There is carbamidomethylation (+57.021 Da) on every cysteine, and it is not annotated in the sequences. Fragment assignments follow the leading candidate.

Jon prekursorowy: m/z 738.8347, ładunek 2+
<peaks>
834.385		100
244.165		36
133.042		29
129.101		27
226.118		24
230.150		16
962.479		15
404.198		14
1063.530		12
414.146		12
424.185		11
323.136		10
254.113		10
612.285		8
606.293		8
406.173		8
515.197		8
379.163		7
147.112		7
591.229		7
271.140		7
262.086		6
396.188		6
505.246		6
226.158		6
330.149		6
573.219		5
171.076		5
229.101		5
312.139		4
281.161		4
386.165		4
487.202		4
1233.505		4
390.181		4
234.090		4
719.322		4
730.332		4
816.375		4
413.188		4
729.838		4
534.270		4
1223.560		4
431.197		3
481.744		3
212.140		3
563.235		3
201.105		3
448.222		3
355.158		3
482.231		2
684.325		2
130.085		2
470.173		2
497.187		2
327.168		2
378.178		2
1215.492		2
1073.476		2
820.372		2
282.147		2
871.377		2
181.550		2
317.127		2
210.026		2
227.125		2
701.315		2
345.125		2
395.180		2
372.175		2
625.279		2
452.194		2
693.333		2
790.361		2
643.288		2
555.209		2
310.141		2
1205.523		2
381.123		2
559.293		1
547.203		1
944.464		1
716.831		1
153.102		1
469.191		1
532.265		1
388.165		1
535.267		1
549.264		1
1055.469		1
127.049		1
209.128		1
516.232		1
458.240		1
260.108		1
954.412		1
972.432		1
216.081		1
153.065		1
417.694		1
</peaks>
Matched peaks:
a2	127.049
y1-H2O	129.101
y1-NH3	130.085
imm C(cam)	133.042
y1	147.112
int PM-CO	201.105
int TK-H2O	212.140
a3	226.118
int PM	229.101
int TK	230.150
int CT-CO	234.090
y2	244.165
b3	254.113
int VC	260.108
int CT	262.086
int PMT-H2O	312.139
int GVC	317.127
int PMT	330.149
int CTK	390.181
y3	404.198
b4	414.146
y7 2+	417.694
int PMTT	431.197
int TKPM	458.240
y8 2+	481.744
b5-H2O	497.187
y4	505.246
b5	515.197
y9 2+	532.265
int PMTTC	591.229
y5	606.293
y10 2+	612.285
b6-H2O	625.279
b6	643.288
y6-H2O	719.322
p-H2O 2+	729.838
p-NH3 2+	730.332
y7-H2O	816.375
y7	834.385
b8	871.377
y8-H2O	944.464
b9-H2O	954.412
y8	962.479
b9	972.432
b10-H2O	1055.469
y9	1063.530
b10	1073.476
b11-H2O	1215.492
y10	1223.560
b11	1233.505
Leading candidate: D(-18.01)GVCTKPMTTCPK
Match probability: 85%
Competing matches: something else - 15%
Chemical formula: C60H101N17O20S3
Calculated mass: 1475.6571 Da
Mass error: -1.5 ppm
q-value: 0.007
From protein: Mucin-5AC (MUC5AC, P98088)
Location: 694-706
Taxon: Homo sapiens
Observed mass: 1475.655 Da
Stretches of unproven order: D1-V3, P7-M8

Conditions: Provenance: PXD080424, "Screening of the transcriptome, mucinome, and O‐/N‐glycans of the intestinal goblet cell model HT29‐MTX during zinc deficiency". Species sampled: Homo sapiens. Protease used: trypsin. Measured on Orbitrap Eclipse (HCD).